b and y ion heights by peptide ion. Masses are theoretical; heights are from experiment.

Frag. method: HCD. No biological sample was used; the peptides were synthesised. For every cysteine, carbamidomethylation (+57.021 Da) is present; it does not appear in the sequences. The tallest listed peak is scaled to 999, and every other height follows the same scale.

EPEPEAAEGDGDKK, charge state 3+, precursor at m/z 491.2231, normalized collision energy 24
147.113 / 50 (y1)
227.103 / 68 (b2)
275.208 / 55 (y2)
410.196 / 78 (y8^2+)
445.714 / 96 (y9^2+)
447.256 / 25 (y4)
510.236 / 40 (y10^2+)
558.762 / 999 (y11^2+)
619.305 / 80 (y6)
623.283 / 159 (y12^2+)
819.384 / 43 (y8)
890.421 / 40 (y9)

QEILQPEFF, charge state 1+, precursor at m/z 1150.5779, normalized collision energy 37
166.086 / 118 (y1)
258.108 / 999 (b2)
313.155 / 226 (y2)
371.193 / 707 (b3)
484.277 / 69 (b4)
539.250 / 108 (y4)

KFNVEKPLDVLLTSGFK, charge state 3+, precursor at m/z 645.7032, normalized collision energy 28
147.113 / 230 (y1)
276.171 / 193 (b2)
294.181 / 95 (y2)
351.203 / 124 (y3)
390.214 / 78 (b3)
422.240 / 69 (b7^2+)
438.235 / 214 (y4)
478.782 / 281 (b8^2+)
489.282 / 149 (b4)
536.295 / 541 (b9^2+)
539.282 / 531 (y5)
585.830 / 479 (b10^2+)
595.345 / 443 (y11^2+)
618.325 / 273 (b5)
642.372 / 295 (b11^2+)
652.366 / 895 (y6)
659.392 / 166 (y12^2+)
698.914 / 152 (b12^2+)
723.914 / 146 (y13^2+)
746.420 / 308 (b6)
749.437 / 50 (b13^2+)
765.451 / 673 (y7)
773.448 / 170 (y14^2+)
821.464 / 77 (b15^2+)
830.469 / 738 (y15^2+)
864.519 / 425 (y8)
904.004 / 999 (y16^2+)
979.546 / 488 (y9)
1071.583 / 33 (b9)
1092.630 / 123 (y10)
1170.652 / 42 (b10)
1189.683 / 355 (y11)

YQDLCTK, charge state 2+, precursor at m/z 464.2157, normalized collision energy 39
147.113 / 676 (y1)
248.160 / 836 (y2)
292.129 / 143 (b2)
407.156 / 166 (b3)
408.191 / 999 (y3)
521.275 / 503 (y4)
636.302 / 533 (y5)
764.361 / 138 (y6)